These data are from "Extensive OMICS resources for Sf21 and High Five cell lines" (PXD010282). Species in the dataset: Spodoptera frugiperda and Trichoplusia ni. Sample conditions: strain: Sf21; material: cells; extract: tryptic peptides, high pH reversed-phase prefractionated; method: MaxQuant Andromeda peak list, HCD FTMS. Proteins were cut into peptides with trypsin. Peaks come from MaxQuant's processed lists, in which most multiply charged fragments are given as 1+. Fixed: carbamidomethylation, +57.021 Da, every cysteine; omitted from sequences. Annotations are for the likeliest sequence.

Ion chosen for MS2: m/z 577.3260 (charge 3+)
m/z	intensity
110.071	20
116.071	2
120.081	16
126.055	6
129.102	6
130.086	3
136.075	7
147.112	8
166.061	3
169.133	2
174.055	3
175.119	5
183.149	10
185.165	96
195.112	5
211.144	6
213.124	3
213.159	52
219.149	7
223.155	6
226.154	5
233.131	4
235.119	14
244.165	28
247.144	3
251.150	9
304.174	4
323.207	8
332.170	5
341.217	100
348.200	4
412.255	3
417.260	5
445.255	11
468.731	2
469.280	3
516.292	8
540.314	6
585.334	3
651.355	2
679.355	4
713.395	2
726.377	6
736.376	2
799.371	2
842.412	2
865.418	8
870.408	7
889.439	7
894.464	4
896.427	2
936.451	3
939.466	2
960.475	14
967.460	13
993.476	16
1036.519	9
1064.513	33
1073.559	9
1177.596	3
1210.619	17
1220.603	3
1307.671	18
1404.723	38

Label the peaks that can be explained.
- imm(H), 110.07
- y1-H2O, 129.10
- y1-NH3, 130.09
- imm(Y), 136.08
- y1, 147.11
- internal IP-CO, 183.15
- a2, 185.17
- internal PP, 195.11
- internal IP, 211.14
- b2, 213.16
- internal HL-CO, 223.16
- y2-H2O, 226.15
- internal PH, 235.12
- y2, 244.17
- internal HL, 251.15
- y3-H2O, 323.21
- internal PPH, 332.17
- y3, 341.22
- internal PHL, 348.20
- y4, 412.26
- internal IPPH, 445.26
- y5, 469.28
- internal PPHLA, 516.29
- y6, 540.31
- internal PPHLAY, 679.36
- y8, 726.38
- y9, 889.44
- y10, 960.48
- y11, 1073.56
- y12, 1210.62
- y13, 1307.67
- y14, 1404.72

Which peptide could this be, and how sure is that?
LVIPPHLAYGEAGAPPK (confident)